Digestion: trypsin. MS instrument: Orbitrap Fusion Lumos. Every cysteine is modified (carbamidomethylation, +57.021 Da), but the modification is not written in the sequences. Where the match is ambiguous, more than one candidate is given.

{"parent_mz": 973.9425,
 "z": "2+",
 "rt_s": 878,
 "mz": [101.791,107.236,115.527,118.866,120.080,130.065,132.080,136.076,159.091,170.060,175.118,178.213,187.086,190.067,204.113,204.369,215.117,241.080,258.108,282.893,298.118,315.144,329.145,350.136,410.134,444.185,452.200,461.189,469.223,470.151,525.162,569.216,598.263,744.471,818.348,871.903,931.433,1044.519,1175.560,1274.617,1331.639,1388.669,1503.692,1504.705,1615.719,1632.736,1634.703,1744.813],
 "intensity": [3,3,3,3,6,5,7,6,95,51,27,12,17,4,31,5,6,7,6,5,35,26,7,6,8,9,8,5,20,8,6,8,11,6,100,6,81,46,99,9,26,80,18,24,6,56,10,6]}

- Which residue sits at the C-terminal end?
  R, arginine.

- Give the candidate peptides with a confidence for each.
  WQEDGGVMIIGYEMYR, 99%

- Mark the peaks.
  175.118 y1 +R; 469.223 y3 +MY; 598.263 y4 +E; 818.348 y6 +GY; 931.433 y7 +I; 1044.519 y8 +I; 1175.560 y9 +M; 1274.617 y10 +V; 1331.639 y11 +G; 1388.669 y12 +G; 1503.692 y13 +D; 1632.736 y14 +E; 315.144 b2 +WQ; 444.185 b3 +E; 452.200 y3-NH3; 1615.719 y14-NH3; 871.903 y15-H2O^2; 298.118 b2-NH3; 258.108 int QE; 329.145 int DGGV; 350.136 int GYE; 136.076 imm Y; 159.091 imm W; 1504.705 y13 M+1

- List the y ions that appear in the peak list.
  y1, y3, y4, y6, y7, y8, y9, y10, y11, y12, y13 and y14.

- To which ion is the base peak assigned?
  mz=818.348; ion=y6; description=the last 6 residues (GYEMYR), charge 1+